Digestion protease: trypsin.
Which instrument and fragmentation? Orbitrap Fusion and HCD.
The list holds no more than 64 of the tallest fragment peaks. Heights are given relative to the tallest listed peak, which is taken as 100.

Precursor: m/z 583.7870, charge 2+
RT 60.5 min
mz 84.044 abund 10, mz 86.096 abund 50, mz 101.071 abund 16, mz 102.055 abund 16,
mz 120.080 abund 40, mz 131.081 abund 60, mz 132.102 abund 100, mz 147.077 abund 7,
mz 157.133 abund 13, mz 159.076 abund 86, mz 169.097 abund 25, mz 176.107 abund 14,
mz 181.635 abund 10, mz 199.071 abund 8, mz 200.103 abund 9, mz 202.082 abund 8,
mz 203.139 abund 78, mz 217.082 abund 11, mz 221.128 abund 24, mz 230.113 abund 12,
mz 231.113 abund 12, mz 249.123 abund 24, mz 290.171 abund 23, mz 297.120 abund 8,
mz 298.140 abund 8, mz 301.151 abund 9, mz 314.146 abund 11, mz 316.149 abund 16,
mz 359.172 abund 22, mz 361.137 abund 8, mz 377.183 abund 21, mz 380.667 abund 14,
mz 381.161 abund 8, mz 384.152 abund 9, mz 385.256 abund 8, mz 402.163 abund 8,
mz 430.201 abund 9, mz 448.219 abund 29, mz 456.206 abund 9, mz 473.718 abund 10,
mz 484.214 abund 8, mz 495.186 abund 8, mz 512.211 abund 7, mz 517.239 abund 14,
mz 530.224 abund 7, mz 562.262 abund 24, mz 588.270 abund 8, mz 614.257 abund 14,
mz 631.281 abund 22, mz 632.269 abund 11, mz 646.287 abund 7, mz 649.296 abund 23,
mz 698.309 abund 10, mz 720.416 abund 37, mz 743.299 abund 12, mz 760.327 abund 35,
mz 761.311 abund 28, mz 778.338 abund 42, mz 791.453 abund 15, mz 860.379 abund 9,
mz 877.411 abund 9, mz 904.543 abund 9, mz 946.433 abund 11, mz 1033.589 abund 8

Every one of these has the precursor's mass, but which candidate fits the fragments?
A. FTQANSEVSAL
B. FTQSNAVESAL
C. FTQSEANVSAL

FTQANSEVSAL, choice A.

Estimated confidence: near certain
Annotation: 132.102 is y1 | 203.139 is y2 | 290.171 is y3 | 249.123 is b2 | 377.183 is b3 | 448.219 is b4 | 562.262 is b5 | 649.296 is b6 | 778.338 is b7 | 877.411 is b8 | 231.113 is b2-H2O | 359.172 is b3-H2O | 631.281 is b6-H2O | 632.269 is b6-NH3 | 760.327 is b7-H2O | 761.311 is b7-NH3 | 860.379 is b8-NH3 | 946.433 is b9-H2O | 221.128 is a2 | 131.081 is internal SA-CO | 159.076 is internal SA | 199.071 is internal SE-H2O | 200.103 is internal QA | 202.082 is internal NS | 217.082 is internal SE | 230.113 is internal TQ | 298.140 is internal SEV-H2O | 301.151 is internal TQA | 314.146 is internal QAN | 316.149 is internal SEV | 402.163 is internal ANSE | 84.044 is imm E-H2O | 86.096 is imm L/I | 101.071 is imm Q | 102.055 is imm E | 120.080 is imm F